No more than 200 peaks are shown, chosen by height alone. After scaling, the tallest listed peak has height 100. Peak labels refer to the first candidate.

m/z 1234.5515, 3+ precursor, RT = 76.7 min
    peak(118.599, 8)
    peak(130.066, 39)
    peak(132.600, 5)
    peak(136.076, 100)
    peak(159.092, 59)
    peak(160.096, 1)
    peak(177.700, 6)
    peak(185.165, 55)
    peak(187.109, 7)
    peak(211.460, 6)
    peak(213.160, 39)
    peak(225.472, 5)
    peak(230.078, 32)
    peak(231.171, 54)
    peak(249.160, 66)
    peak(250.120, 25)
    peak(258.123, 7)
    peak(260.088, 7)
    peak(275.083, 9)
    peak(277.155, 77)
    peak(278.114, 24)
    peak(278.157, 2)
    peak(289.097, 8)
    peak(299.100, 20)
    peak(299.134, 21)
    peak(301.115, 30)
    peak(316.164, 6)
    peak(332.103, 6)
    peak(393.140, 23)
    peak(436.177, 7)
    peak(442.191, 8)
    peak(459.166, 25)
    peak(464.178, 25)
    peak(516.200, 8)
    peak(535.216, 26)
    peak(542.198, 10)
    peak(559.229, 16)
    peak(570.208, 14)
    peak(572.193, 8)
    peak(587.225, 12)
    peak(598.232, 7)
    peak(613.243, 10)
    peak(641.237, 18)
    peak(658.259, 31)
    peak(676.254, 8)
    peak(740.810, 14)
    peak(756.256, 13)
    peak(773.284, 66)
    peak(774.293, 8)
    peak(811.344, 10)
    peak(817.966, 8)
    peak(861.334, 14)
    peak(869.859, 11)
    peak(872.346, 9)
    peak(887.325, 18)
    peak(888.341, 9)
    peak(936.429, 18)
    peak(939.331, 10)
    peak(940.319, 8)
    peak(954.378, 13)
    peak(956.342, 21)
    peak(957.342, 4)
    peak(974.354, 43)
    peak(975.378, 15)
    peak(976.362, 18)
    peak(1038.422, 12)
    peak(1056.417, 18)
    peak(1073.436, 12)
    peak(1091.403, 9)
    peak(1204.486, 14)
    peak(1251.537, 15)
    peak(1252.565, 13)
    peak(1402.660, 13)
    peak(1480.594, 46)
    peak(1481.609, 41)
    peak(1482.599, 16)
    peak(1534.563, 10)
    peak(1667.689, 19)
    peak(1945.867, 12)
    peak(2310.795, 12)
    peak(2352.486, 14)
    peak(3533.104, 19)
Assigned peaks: y2 at 231.171 | y14 at 1402.660 | b2 at 277.155 | b7 at 936.429 | b9 at 1251.537 | b11 at 1480.594 | b11^2 at 740.810 | y2-H2O at 213.160 | a2 at 249.160 | internal C[+57.0215]GA at 289.097 | internal PSN at 299.134 | internal ADN at 301.115 | internal NC[+57.0215]G at 332.103 | internal DNY at 393.140 | internal PSNC[+57.0215] at 459.166 | internal ADNY at 464.178 | internal PSNC[+57.0215]GA at 587.225 | imm. Y at 136.076 | imm. W at 159.092 | imm. W M+1 at 160.096 | b2 M+1 at 278.157 | b11 M+1 at 1481.609
Best candidate: YLIDDC[+57.0215]RWENDWAADNYVPSNC[+57.0215]GAADNSVVIV [possible]
Observed mass: 3700.633 Da

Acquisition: Recorded for this sample: material: cell pellet. Digestion protease: trypsin. Measured on Q Exactive.